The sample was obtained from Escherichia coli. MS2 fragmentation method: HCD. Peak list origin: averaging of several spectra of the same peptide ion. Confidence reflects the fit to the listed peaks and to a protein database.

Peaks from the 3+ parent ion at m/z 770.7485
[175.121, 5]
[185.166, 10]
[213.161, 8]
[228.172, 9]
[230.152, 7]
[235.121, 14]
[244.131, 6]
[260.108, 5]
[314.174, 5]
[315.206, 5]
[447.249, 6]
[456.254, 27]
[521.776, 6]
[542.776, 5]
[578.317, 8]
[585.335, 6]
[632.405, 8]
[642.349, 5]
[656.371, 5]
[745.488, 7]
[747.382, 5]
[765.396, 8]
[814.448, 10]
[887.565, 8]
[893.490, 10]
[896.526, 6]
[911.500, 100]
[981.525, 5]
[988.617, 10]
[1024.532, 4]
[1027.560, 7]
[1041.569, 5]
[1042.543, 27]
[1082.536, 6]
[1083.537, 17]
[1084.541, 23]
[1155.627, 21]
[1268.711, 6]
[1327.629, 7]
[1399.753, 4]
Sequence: VKSPVGASGLMQIMPGTATHTVK
Confidence: 99%
Chemical formula: C100H172N28O30S2 | Explained intensity: 62% | Backbone bonds with an ion: 10 of 22 | Source protein: Soluble lytic murein transglycosylase (slt, P0AGC3) | Protein positions: 512-534
Assigned peaks:
m/z 228.17: b2
m/z 260.11: int MQ
m/z 315.21: b3
m/z 447.25: y9-18(2+)
m/z 456.25: y9(2+)
m/z 521.78: y10(2+)
m/z 578.32: b12(2+)
m/z 585.34: y5
m/z 642.35: y12(2+)
m/z 656.37: y6
m/z 814.45: y8
m/z 893.49: y9-18
m/z 896.53: b10
m/z 911.50: y9
m/z 1024.53: y10-18
m/z 1027.56: b11
m/z 1042.54: y10
m/z 1155.63: b12
m/z 1268.71: b13
m/z 1399.75: b14